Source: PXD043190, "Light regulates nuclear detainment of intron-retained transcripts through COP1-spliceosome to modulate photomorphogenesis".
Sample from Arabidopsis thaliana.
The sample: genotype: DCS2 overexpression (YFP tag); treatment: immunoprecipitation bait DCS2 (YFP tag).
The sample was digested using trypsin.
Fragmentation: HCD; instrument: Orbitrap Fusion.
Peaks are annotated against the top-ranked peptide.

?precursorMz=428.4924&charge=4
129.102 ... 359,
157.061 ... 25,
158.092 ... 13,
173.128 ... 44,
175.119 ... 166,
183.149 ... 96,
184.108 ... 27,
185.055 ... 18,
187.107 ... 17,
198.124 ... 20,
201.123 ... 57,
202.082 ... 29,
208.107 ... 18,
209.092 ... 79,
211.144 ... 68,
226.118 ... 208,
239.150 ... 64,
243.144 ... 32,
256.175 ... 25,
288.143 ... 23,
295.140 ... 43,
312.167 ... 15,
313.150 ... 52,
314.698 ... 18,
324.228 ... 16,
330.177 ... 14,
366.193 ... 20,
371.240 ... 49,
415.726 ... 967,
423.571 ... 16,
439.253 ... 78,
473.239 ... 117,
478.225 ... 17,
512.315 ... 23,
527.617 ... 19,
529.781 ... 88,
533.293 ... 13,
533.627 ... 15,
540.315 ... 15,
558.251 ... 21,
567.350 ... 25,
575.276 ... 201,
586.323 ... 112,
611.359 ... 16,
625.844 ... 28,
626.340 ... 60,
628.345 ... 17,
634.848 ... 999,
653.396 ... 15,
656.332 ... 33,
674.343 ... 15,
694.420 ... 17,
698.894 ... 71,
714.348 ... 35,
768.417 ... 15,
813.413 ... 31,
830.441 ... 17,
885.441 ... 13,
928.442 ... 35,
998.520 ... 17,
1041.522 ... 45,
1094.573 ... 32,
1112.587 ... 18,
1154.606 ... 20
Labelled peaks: {"175.12": "y1 +R", "478.23": "y4 +SSE", "575.28": "y5 +P", "288.14": "y5^2", "366.19": "y6^2 +R", "830.44": "y7 +V", "415.73": "y7^2", "473.24": "y8^2 +D", "529.78": "y9^2 +L", "586.32": "y10^2 +L", "634.85": "y11^2 +P", "423.57": "y11^3", "698.89": "y12^2 +K", "533.29": "y14^3 +SN", "201.12": "b2 +LS", "540.32": "b5 +NKP", "653.40": "b6 +L", "158.09": "y1-17", "558.25": "y5-17", "714.35": "y6-17", "813.41": "y7-17", "928.44": "y8-17", "1041.52": "y9-17", "1154.61": "y10-17", "625.84": "y11-18^2", "626.34": "y11-17^2", "173.13": "a2", "512.32": "a5", "183.15": "int. PL-28", "202.08": "int. SN", "211.14": "int. PL", "243.14": "int. NK", "256.18": "int. VR", "312.17": "int. SNK-18", "324.23": "int. PLL", "330.18": "int. SNK", "439.25": "int. PLLD", "694.42": "int. PLLDVR", "533.63": "y14^3 isotope"}
Peptide candidates: {"LSNKPLLDVRPSSER": "99%"}
Modified residues: none
Formula: C73H127N23O24
Calculated mass: 1709.9424 Da
Precursor mass error: -1.1 ppm
Measured neutral mass: 1709.940 Da
Stretches of unproven order: S12-E14